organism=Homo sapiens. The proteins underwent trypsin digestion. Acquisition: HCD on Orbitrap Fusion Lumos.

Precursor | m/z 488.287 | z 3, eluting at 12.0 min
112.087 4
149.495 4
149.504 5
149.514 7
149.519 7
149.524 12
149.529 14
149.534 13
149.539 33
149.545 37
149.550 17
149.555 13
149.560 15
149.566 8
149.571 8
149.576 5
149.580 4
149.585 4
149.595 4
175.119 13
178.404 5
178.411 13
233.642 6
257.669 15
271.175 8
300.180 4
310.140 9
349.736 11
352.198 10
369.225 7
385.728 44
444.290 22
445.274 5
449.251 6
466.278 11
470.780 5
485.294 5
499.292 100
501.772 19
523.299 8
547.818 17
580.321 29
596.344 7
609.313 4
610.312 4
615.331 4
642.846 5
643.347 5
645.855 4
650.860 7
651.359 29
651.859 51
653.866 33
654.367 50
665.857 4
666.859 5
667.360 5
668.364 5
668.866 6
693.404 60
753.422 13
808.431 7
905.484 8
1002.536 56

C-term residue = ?
Residue: arginine (R).

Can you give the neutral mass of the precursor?
1461.839 Da, from (m/z − 1.00728) × 3.

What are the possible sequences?
* (tmtpro)-RPPDLGGPPPR 0.99

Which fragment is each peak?
ion	m/z
y(1)	175.119
y(3)	369.225
y(4)	466.278
y(4)^2	233.642
y(5)	523.299
y(6)	580.321
y(7)	693.404
y(8)	808.431
y(9)	905.484
y(10)	1002.536
y(10)^2	501.772
b(4)^2	385.728
b(6)^2	470.780
b(7)^2	499.292
b(8)^2	547.818
b(9)^2	596.344
y(3)-NH3	352.198
y(4)-NH3	449.251
b(2)-NH3^2	271.175
b(4)-NH3	753.422
internal PPD	310.140
R-NH3 immonium	112.087